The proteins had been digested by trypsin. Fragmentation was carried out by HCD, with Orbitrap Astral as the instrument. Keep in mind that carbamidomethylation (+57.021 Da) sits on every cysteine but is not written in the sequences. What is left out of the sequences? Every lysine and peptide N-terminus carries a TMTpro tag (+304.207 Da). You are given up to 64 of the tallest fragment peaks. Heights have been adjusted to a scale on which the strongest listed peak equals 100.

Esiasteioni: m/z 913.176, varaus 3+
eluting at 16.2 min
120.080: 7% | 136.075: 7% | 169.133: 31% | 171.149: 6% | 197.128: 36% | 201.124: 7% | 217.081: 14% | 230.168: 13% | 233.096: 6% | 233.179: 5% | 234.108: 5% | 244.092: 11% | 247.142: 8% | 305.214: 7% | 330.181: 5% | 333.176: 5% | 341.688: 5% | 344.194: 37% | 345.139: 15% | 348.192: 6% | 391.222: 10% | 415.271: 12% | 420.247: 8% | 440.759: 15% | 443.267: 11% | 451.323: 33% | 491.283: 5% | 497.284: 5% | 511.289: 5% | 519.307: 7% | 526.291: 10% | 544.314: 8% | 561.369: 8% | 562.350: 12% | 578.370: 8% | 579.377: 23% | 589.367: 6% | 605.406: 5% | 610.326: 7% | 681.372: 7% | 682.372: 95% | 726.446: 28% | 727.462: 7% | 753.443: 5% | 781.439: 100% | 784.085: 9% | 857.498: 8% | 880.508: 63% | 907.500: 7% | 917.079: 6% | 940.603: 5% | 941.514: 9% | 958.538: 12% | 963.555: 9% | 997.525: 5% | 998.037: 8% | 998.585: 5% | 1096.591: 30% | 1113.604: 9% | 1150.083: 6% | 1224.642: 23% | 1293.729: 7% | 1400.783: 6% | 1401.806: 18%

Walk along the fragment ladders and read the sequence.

A precursor at m/z 913.176 with charge 3+ means a neutral mass of 2736.506 Da.

y series, reading in from the C-terminus, initial value water plus a proton (19.018):
y1 451.323: +432.305 = K(+304.21)
y2 579.377: +128.054 = Q
y3 726.446: +147.069 = F
y4 857.498: +131.052 = M
y5 958.538: +101.040 = T
y 1400.783: +442.245 = an unresolved gap
Subtract the last y ion from the whole peptide (MH+): 1336.73 = an unresolved gap

Here is the b series, read from the N-terminus and starting from a proton (1.007):
b1 420.247: +419.240 = D with the terminal +304.21
b2 519.307: +99.060 = V
b3 682.372: +163.065 = Y
b4 781.439: +99.067 = V
b5 880.508: +99.069 = V
b7 1096.591: +216.083 = a gap that fits D + T, or E + S (order open)
b8 1224.642: +128.051 = Q

Across the two ladders, b 1224.642 to the complement of y 1400.783: 113.10 = L/I

Reading, N- to C-terminus: DVYVV[216.083]QL[442.245]TMFQK (unresolved stretches are given as masses). L = Leu or Ile.

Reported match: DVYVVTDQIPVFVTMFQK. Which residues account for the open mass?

216.083 = TD (calculated 216.075)
442.245 = PVFV (calculated 442.258)
Whole peptide: calculated 2736.506 Da, measured 2736.506.

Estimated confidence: 99%
Fragment matches: y1 +K = 451.32, y2 +Q = 579.38, y3 +F = 726.45, y4 +M = 857.50, y5 +T = 958.54, y9 = 1400.78, b1 +D = 420.25, b2 +V = 519.31, b3 +Y = 682.37, b4 +V = 781.44, b5 +V = 880.51, b7 +TD = 1096.59, b8 +Q = 1224.64, y2-H2O = 561.37, y2-NH3 = 562.35, y5-NH3 = 941.51, b6-H2O = 963.56, a4 = 753.44, precursor-NH3(3+) = 907.50, internal PV-CO = 169.13, internal PV = 197.13, internal VT = 201.12, internal TD = 217.08, internal TM = 233.10, internal DQ = 244.09, internal VF = 247.14, internal FVT-H2O = 330.18, internal PVF = 344.19, internal TDQ = 345.14, internal FVT = 348.19, internal PVFV = 443.27, internal PVFVT = 544.31, immonium F = 120.08, immonium Y = 136.08, whole tag = 305.21